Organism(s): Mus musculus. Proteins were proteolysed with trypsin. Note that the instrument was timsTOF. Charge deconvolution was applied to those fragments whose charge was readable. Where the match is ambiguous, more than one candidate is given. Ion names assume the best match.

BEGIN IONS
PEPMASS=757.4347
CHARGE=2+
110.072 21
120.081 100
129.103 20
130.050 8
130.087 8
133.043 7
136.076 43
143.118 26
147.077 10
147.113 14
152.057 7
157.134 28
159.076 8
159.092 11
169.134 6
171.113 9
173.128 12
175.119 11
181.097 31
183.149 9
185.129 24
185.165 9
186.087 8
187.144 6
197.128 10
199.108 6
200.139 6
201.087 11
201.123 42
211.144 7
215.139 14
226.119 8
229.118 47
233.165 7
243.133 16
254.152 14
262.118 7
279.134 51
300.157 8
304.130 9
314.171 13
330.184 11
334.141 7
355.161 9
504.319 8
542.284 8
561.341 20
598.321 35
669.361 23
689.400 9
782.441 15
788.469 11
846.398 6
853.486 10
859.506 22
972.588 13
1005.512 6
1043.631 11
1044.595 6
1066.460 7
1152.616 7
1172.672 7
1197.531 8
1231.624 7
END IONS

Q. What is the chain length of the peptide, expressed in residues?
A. It contains 14 residues.

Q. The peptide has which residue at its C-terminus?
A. K = lysine.

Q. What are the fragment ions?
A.
imm F: 120.081
y1-H2O: 129.103
y1-NH3: 130.087
y1: 147.113
a2: 201.123
b2: 229.118
int IEA: 314.171
y4: 504.319
b5: 542.284
y5: 561.341
y6: 689.400
y7: 788.469
y8: 859.506
y9: 972.588
y10: 1043.631
y11: 1172.672

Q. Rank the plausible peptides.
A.
1) VEIEAIAVQGPFIK - high, 99%

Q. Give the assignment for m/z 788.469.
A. For m/z 788.469, the assignment is y7: the last 7 residues (VQGPFIK), charge 1+.